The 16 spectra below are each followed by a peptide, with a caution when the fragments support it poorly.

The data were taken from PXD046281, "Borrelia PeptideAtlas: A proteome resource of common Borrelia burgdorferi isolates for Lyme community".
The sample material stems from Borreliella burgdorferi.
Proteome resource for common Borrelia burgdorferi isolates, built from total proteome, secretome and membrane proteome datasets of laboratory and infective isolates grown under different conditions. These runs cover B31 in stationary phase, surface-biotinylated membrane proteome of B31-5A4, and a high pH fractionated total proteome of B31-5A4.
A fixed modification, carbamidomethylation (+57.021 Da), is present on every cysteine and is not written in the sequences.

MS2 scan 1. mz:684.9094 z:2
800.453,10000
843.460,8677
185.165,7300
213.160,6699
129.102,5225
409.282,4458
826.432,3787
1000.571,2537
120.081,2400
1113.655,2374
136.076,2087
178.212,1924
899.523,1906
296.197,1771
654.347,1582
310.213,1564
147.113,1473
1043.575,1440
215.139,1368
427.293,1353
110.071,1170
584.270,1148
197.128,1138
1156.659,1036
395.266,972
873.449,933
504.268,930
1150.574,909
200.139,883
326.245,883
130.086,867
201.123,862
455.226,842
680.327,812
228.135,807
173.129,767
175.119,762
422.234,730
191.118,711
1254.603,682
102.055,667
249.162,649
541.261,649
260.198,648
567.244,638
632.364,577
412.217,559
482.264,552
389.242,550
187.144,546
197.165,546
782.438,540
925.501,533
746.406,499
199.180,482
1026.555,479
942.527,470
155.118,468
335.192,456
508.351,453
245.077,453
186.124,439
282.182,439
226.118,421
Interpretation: (ac)-VILTVPAKDEIK isolated at M+1 (0.99)
Backbone bonds with an ion: 9 of 11
Labelled peaks: 102.055 imm. E; 129.102 y1-H2O; 130.086 y1-NH3; 147.113 y1; 260.198 y2; 389.242 y3; 412.217 int(PAKD); 427.293 int(ILTV); 504.268 y4; 541.261 int(PAKDE); 632.364 y5; 654.347 int(PAKDEI); 782.438 y7-H2O; 800.453 y7; 899.523 y8; 1000.571 y9; 1113.655 y10

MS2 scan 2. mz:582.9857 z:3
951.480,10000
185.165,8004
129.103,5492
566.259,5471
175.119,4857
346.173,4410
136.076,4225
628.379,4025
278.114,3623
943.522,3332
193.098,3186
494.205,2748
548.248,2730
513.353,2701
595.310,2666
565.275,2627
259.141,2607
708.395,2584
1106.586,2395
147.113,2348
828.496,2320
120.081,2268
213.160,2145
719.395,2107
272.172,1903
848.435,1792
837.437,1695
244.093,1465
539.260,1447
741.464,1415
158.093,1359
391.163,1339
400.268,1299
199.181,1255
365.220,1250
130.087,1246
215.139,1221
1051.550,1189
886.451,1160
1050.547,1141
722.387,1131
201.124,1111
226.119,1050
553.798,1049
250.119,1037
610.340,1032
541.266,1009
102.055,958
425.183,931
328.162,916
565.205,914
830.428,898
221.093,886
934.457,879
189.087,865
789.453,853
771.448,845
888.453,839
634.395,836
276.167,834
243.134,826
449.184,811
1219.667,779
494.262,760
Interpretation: (ac)-NKEILYDSLDLKPR isolated at M+1 (0.90)
Backbone bonds with an ion: 10 of 13
Labelled peaks: 102.055 imm. E; 136.076 imm. Y; 158.093 y1-NH3; 175.119 y1; 272.172 y2; 400.268 y3; 513.353 y4; 553.798 y9++; 610.340 y10++; 628.379 y5; 741.464 y6; 828.496 y7; 943.522 y8; 1106.586 y9; 1219.667 y10

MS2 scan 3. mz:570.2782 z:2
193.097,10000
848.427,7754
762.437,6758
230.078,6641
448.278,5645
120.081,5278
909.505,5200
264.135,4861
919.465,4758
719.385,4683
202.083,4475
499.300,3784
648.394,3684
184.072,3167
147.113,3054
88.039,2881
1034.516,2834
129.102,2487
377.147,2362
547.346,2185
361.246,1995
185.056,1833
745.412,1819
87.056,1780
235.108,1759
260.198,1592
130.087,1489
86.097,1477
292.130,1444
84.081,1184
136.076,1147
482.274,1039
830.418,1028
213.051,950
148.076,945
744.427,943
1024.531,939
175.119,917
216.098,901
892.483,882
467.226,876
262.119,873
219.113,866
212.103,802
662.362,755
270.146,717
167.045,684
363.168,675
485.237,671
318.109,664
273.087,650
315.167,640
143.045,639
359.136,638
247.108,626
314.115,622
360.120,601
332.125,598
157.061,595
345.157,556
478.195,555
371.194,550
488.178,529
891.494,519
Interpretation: NDFNTVSTIK isolated at M+1 (0.90)
Backbone bonds with an ion: 9 of 9
Labelled peaks: 84.081 imm. K-NH3; 86.097 imm. L/I; 87.056 a1; 88.039 imm. D; 120.081 imm. F; 129.102 y1-H2O; 130.087 y1-NH3; 147.113 y1; 202.083 a2; 213.051 b2-NH3; 216.098 int(NT); 230.078 b2; 260.198 y2; 262.119 int(FN); 315.167 int(NTV); 345.157 int(FNT-H2O); 359.136 b3-H2O; 360.120 b3-NH3; 361.246 y3; 363.168 int(FNT); 377.147 b3; 448.278 y4; 478.195 int(DFNT); 547.346 y5; 648.394 y6; 744.427 y7-H2O; 745.412 y7-NH3; 762.437 y7; 891.494 y8-H2O; 892.483 y8-NH3; 909.505 y8; 1024.531 y9

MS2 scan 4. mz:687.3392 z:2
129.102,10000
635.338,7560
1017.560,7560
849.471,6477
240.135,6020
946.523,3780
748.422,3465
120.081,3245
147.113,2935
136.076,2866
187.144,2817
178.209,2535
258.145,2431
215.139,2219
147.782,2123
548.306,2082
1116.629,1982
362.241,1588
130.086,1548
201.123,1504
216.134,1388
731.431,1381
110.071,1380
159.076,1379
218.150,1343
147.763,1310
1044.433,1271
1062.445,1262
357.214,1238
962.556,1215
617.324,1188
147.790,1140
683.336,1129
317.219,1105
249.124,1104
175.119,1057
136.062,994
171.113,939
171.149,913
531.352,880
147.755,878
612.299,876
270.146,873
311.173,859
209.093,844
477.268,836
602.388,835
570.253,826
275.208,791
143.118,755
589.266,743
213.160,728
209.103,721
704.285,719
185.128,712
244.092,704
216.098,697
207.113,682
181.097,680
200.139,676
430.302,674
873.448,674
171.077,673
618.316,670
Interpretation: (ac)-T(ph)STLTISADSKK (0.45); (ac)-TST(ph)LTISADSKK (0.25); (ac)-TS(ph)TLTISADSKK (0.15)
Labelled peaks (top candidate): 129.102 y1-H2O; 130.086 y1-NH3; 147.113 y1; 275.208 y2; 362.241 y3; 477.268 y4; 548.306 y5; 617.324 y6-H2O; 618.316 y6-NH3; 635.338 y6; 748.422 y7; 849.471 y8; 962.556 y9

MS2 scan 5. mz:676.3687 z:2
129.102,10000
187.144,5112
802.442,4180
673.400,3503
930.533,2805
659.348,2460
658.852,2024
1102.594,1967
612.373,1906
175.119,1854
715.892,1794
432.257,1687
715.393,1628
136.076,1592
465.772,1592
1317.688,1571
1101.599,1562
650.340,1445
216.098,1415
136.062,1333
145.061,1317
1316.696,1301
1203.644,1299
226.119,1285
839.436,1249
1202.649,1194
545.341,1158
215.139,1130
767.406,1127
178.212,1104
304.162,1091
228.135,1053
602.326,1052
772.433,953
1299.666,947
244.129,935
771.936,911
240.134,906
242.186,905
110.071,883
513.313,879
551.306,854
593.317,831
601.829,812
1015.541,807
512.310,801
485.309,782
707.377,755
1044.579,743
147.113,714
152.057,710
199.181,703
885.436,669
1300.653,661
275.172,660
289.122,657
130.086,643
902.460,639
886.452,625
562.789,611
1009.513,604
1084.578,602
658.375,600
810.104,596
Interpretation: no reliable match

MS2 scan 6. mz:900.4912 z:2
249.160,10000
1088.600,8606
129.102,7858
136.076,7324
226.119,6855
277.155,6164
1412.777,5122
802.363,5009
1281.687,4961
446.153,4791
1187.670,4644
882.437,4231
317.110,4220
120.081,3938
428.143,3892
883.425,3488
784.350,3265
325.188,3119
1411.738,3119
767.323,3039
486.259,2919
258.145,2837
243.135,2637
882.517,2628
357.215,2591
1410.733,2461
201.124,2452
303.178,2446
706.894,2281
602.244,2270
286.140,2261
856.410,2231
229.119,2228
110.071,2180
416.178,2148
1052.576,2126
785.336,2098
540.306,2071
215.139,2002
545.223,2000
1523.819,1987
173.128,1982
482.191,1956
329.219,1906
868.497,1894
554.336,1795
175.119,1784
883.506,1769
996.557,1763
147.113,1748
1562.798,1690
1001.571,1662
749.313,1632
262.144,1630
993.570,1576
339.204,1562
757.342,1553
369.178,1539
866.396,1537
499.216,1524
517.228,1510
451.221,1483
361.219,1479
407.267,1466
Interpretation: YIIEN(deam)GIQNSLFFLK (0.90)
Backbone bonds with an ion: 8 of 14
Labelled peaks: 120.081 imm. F; 129.102 y1-H2O; 136.076 imm. Y; 147.113 y1; 249.160 a2; 277.155 b2; 286.140 int(N(deam)GI); 407.267 y3; 554.336 y4; 868.497 y7; 996.557 y8; 1281.687 y11; 1410.733 y12; 1411.738 y12 M+1; 1523.819 y13

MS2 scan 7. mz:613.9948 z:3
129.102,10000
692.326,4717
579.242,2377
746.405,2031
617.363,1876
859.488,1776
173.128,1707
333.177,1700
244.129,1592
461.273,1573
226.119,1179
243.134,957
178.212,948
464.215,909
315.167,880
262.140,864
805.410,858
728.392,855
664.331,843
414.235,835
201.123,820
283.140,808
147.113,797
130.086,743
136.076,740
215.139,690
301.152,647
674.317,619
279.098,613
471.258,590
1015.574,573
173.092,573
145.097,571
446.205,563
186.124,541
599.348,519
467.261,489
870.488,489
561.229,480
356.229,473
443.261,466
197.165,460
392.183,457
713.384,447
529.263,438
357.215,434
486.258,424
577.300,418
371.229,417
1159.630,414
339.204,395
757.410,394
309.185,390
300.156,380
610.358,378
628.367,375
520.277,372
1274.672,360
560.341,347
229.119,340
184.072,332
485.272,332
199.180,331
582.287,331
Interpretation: no confident match

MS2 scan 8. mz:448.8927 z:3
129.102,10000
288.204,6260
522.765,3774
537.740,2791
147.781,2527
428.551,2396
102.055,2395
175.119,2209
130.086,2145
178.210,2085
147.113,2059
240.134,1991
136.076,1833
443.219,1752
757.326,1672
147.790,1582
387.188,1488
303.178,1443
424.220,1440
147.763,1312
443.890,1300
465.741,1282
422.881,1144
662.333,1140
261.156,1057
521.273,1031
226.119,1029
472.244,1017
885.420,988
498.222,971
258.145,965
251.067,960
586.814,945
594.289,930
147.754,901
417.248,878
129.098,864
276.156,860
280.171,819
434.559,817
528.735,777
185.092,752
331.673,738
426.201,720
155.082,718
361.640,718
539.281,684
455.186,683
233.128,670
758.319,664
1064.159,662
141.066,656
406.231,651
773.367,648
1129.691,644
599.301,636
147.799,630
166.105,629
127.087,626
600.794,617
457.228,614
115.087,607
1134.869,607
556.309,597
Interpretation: (ac)-EKNQQDRDIR isolated at M+1 (0.99)
Backbone bonds with an ion: 6 of 9
Labelled peaks: 102.055 imm. E; 175.119 y1; 280.171 y4++; 288.204 y2; 457.228 y7-NH3++; 465.741 y7++; 522.765 y8++; 528.735 b8++; 586.814 y9++

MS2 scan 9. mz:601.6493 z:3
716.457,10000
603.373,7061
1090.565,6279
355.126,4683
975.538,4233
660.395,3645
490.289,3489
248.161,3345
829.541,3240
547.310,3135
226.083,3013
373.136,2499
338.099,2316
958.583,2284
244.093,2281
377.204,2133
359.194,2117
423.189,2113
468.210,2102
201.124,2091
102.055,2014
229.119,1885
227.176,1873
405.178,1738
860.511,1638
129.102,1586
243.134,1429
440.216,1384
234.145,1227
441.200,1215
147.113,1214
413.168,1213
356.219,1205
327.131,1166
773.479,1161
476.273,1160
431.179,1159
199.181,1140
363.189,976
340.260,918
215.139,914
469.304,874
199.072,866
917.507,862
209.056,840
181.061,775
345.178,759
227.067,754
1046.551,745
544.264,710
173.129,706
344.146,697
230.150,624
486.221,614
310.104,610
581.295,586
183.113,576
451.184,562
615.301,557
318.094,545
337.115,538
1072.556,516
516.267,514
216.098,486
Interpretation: (ac)-MLNKSPNN(deam)KELELTK isolated at M+1 (0.55); (ac)-MLNKSPN(deam)NKELELTK isolated at M+1 (0.10); (ac)-MLNKSPN(deam)N(deam)KELELTK (0.10); (ac)-MLN(deam)KSPNN(deam)KELELTK (0.10)
Labelled peaks (top candidate): 102.055 imm. E; 129.102 y1-H2O; 147.113 y1; 230.150 y2-H2O; 248.161 y2; 490.289 y4; 603.373 y5; 860.511 y7; 975.538 y8; 1072.556 y9-NH3

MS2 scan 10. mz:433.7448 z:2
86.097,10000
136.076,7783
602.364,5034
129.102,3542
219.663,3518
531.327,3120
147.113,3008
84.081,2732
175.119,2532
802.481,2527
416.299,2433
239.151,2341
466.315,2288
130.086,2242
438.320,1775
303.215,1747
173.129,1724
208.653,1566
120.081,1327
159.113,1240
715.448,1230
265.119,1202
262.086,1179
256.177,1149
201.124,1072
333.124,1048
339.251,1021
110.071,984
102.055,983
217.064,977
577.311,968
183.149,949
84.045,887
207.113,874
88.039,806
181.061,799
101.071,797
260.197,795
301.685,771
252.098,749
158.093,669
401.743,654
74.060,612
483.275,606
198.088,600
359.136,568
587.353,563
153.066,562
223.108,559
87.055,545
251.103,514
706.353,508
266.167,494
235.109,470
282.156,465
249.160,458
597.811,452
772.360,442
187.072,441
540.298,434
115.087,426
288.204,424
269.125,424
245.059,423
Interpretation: TFSN(deam)IKR (0.90)
Backbone bonds with an ion: 4 of 6
Labelled peaks: 74.060 a1; 84.081 imm. K-NH3; 86.097 imm. L/I; 120.081 imm. F; 158.093 y1-NH3; 175.119 y1; 266.167 y4++; 303.215 y2; 416.299 y3; 531.327 y4

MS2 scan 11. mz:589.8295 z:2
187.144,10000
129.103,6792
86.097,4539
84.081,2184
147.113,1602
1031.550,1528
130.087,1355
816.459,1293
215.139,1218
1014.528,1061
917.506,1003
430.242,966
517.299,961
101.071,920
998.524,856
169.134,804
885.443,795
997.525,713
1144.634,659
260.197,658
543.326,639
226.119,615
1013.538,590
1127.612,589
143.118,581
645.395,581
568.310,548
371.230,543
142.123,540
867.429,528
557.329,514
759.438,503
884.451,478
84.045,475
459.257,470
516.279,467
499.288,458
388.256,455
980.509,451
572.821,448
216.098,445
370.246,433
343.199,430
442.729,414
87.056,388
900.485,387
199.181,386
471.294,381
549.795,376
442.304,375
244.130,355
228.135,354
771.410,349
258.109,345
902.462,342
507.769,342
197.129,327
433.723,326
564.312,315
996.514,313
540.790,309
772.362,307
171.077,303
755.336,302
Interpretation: no confident match

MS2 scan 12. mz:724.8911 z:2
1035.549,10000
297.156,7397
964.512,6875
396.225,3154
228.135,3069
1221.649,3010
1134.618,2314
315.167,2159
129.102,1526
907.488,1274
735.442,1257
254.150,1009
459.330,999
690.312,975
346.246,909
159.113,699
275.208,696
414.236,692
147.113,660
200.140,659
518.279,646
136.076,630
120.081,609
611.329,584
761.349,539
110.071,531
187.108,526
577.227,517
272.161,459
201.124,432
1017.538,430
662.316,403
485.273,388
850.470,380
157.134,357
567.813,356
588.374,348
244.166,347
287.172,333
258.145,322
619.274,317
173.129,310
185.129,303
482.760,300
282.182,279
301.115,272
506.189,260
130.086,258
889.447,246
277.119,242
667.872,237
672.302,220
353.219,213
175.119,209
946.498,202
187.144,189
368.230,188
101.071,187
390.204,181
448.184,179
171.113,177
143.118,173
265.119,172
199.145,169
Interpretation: (ac)-ALSVAGGDFELAKK isolated at M+1 (0.90)
Backbone bonds with an ion: 13 of 13
Labelled peaks: 120.081 imm. F; 129.102 y1-H2O; 130.086 y1-NH3; 143.118 int(VA-CO); 147.113 y1; 157.134 int(LA-CO); 159.113 int(SV-CO); 171.113 int(VA); 173.129 int(LS-CO); 185.129 int(LA); 187.108 int(SV); 199.145 a2; 200.140 int(AK); 201.124 int(LS); 228.135 int(VAG); 258.145 int(SVA); 275.208 y2; 277.119 int(FE); 301.115 int(AGGD); 315.167 int(SVAG); 346.246 y3; 390.204 int(FEL); 459.330 y4; 482.760 y9++; 518.279 y10++; 567.813 y11++; 588.374 y5; 611.329 y12++; 667.872 y13++; 735.442 y6; 850.470 y7; 907.488 y8; 946.498 y9-H2O; 964.512 y9; 1017.538 y10-H2O; 1035.549 y10; 1134.618 y11; 1221.649 y12

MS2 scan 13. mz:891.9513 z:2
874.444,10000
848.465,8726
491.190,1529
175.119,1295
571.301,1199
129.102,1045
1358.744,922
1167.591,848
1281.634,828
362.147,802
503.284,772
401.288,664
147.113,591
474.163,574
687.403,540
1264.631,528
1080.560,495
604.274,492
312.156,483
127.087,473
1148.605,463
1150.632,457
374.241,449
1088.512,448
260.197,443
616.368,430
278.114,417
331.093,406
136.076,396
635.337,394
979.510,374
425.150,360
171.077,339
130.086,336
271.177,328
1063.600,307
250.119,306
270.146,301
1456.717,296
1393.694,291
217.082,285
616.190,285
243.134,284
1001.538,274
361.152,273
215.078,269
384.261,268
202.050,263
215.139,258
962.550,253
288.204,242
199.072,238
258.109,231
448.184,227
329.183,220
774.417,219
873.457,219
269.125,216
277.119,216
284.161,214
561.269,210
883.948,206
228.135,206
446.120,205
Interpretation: (ac)-ESIKNSTEYAIENLK isolated at M+2 (0.70); ESIK(ac)NSTEYAIENLK isolated at M+2 (0.15)
Labelled peaks (top candidate): 129.102 y1-H2O; 130.086 y1-NH3; 136.076 imm. Y; 147.113 y1; 260.197 y2; 374.241 y3; 503.284 y4; 616.368 y5; 687.403 y6; 979.510 y8; 1080.560 y9; 1167.591 y10; 1281.634 y11

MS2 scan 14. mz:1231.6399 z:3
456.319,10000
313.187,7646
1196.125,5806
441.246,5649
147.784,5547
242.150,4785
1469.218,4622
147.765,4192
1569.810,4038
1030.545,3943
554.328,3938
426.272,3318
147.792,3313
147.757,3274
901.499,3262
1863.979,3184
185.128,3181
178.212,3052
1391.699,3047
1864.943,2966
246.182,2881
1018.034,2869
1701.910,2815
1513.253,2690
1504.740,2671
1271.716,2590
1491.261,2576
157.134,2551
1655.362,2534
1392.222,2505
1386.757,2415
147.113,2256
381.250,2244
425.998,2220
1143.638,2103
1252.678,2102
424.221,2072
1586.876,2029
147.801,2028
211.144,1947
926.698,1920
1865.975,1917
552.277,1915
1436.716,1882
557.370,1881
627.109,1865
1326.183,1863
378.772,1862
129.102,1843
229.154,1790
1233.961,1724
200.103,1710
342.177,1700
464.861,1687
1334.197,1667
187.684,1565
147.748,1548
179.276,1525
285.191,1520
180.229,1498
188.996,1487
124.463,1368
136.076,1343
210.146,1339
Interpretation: ALQAGILNEDYIIENGIYN(deam)SLDKIESQETPIVK isolated at M+1 (0.90)
Backbone bonds with an ion: 22 of 32
Labelled peaks: 129.102 y1-H2O; 136.076 imm. Y; 147.113 y1; 157.134 a2; 185.128 b2; 200.103 int(QA); 211.144 int(PI); 229.154 y2-NH3; 242.150 int(LQ); 246.182 y2; 285.191 a3; 313.187 b3; 424.221 b5-NH3; 441.246 b5; 456.319 y4; 554.328 b6; 557.370 y5; 901.499 y8; 1018.034 y18++; 1030.545 y9; 1143.638 y10; 1196.125 y21++; 1252.678 y22++; 1271.716 y11; 1334.197 y23++; 1386.757 y12; 1391.699 y24++; 1392.222 y24++ M+1; 1504.740 y26-NH3++; 1513.253 y26++; 1569.810 y27++; 1586.876 y14; 1701.910 y15; 1864.943 y16; 1865.975 y16 M+1

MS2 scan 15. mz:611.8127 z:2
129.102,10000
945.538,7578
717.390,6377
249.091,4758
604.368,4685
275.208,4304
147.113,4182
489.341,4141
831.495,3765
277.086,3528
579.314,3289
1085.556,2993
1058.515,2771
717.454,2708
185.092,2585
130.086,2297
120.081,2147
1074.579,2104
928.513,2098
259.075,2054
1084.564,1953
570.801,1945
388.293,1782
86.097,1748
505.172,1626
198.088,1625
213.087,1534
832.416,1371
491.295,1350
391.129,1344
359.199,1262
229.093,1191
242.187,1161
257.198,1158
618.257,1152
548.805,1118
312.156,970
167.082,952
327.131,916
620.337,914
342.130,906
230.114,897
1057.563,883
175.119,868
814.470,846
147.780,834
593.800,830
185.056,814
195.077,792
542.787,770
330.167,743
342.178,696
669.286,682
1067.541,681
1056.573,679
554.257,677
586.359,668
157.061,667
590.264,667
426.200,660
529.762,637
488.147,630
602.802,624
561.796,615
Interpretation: M(ox)ENNIDTLKK isolated at M+1 (0.99)
Backbone bonds with an ion: 9 of 9
Labelled peaks: 86.097 imm. L/I; 129.102 y1-H2O; 130.086 y1-NH3; 147.113 y1; 213.087 b2-CH4SO; 229.093 int(NN); 242.187 int(LK); 249.091 a2; 257.198 y2-H2O; 259.075 b2-H2O; 275.208 y2; 277.086 b2; 312.156 int(IDT-H2O); 327.131 b3-CH4SO; 330.167 int(IDT); 342.178 int(NNI); 388.293 y3; 391.129 b3; 488.147 b4-NH3; 489.341 y4; 505.172 b4; 554.257 b5-CH4SO; 579.314 precursor-CH4SO++; 586.359 y5-H2O; 590.264 a5; 602.802 precursor-NH3++; 604.368 y5; 618.257 b5; 669.286 b6-CH4SO; 717.454 y6; 814.470 y7-NH3; 831.495 y7; 928.513 y8-NH3; 945.538 y8; 1056.573 y9-H2O; 1057.563 y9-NH3; 1074.579 y9

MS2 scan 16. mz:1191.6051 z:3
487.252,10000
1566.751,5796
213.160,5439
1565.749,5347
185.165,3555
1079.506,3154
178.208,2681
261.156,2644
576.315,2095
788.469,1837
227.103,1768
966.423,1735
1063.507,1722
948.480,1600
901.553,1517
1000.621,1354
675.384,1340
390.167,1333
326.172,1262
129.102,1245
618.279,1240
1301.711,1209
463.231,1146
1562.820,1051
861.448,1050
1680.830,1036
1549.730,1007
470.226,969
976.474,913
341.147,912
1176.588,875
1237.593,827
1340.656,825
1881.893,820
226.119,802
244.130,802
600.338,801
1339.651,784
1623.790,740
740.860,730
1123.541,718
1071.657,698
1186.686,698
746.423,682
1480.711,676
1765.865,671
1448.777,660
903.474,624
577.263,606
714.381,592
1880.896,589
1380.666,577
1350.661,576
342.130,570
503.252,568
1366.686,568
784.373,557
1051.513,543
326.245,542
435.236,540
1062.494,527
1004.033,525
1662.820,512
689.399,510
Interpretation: no peptide assigned